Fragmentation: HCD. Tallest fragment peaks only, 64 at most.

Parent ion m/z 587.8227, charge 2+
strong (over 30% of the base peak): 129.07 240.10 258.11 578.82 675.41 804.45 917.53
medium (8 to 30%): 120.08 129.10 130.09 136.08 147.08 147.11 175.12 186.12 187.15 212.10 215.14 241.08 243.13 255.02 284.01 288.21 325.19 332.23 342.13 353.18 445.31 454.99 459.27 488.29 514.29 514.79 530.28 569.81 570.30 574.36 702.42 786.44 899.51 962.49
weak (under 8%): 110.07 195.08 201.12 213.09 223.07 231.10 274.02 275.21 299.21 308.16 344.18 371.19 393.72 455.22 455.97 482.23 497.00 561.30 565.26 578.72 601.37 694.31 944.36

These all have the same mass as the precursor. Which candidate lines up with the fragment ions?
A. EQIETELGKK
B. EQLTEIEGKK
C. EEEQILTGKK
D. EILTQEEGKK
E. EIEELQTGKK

Option A: EQIETELGKK. Matches (b and y ions) = 11 for A, 9 for B, 3 for C, 4 for D and 4 for E.

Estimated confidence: 0.99
What each peak is:
p-H2O²⁺: 578.82
y(7): 804.45
y(8): 917.53
b(2)-H2O: 240.10
y(6): 675.41
b(2): 258.11
y(4): 445.31
y(7)-H2O: 786.44
b(3)-H2O: 353.18
y(3): 332.23
y(1)-H2O: 129.10
y(1): 147.11
y(8)²⁺: 459.27
y(5): 574.36
internal-GK: 186.12
internal-IE: 243.13
y(1)-NH3: 130.09
y(9)-NH3²⁺: 514.79
b(2)-NH3: 241.08
y(9)-H2O²⁺: 514.29
y(8)-H2O: 899.51
internal-IE-CO: 215.14
internal-ET-H2O: 213.09
b(4)-H2O: 482.23
internal-LGK: 299.21
y(2): 275.21
internal-IET: 344.18
internal-ET: 231.10
b(3): 371.19
y(7)-H2O²⁺: 393.72